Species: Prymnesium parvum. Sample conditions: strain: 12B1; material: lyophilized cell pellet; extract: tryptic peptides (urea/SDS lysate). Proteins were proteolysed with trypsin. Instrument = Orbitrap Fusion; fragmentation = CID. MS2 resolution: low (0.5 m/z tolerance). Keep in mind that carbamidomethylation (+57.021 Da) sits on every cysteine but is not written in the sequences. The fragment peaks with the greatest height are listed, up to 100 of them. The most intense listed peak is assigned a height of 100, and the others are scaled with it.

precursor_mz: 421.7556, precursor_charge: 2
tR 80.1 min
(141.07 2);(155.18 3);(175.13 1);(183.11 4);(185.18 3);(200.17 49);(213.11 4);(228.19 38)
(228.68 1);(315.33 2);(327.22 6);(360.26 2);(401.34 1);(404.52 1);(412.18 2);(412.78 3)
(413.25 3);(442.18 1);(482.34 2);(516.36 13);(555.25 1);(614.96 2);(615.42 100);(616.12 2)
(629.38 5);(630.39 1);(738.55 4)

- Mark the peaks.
  175.13: y1 | 200.17: a2 | 228.19: b2 | 327.22: b3 | 401.34: y3 | 412.78: prec-18^2 | 516.36: y4 | 615.42: y5

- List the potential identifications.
  #1 NIVDLIR (99%)

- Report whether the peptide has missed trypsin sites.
  It has none.

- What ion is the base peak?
  m/z 615.42 is assigned as y5, that is, the last 5 residues (VDLIR), charge 1+.